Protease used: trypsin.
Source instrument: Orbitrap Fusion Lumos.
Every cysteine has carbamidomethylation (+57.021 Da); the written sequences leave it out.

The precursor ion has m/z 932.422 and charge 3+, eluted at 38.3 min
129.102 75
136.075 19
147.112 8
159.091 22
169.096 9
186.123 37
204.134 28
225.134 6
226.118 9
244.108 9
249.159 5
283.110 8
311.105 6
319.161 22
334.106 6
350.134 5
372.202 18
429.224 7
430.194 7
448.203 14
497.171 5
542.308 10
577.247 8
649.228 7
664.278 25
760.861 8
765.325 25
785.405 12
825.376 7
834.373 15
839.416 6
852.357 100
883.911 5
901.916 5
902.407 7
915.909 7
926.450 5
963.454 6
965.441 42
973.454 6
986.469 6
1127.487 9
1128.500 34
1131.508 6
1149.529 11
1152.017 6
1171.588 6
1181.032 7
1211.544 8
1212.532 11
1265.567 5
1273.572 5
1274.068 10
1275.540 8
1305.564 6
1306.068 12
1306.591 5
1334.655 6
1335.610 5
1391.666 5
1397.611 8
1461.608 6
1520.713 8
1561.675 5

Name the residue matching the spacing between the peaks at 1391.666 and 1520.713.
The observed gap, 129.047, agrees with the residue mass of glutamate (E), 129.043.

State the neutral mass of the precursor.
Subtract 1.00728 from the m/z and multiply the result by 3: 2794.244 Da.

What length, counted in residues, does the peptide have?
It has 24 residues.

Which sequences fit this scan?
GKWGLGWKEEYGEM[Oxidation]YLSTSEEDGK, secure

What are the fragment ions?
147.112 y1
204.134 y2
319.161 y3
448.203 y4
577.247 y5
664.278 y6
765.325 y7
852.357 y8
965.441 y9
1128.500 y10
1275.540 y11
1461.608 y13
1127.487 y19^2
1212.532 y21^2
1305.564 y22^2
186.123 b2
372.202 b3
429.224 b4
542.308 b5
785.405 b7
1171.588 b10
1334.655 b11
1391.666 b12
1520.713 b13
760.861 b13^2
834.373 b14^2
915.909 b15^2
129.102 y1-18
430.194 y4-18
1211.544 y11-64
1397.611 y13-64
1273.572 y22-64^2
169.096 b2-17
825.376 b14-18^2
963.454 b16-18^2
244.108 int WG
283.110 int M[Oxidation]Y-28
311.105 int M[Oxidation]Y
334.106 int GEM[Oxidation]
350.134 int EYG
497.171 int YGEM[Oxidation]
136.075 immonium Y
159.091 immonium W
1274.068 y22-64^2 13C
1306.068 y22^2 13C

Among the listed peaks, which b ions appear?
b2, b3, b4, b5, b7, b10, b11, b12, b13, b14 and b15.

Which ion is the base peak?
Ion y8 is the peak at m/z 852.357: the last 8 residues (STSEEDGK), charge 1+.

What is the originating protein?
Lipocalin-like domain-containing protein (CTM50_11430, A0A246ESX7), residues 105 to 128; number of other genes with the same peptide: 4.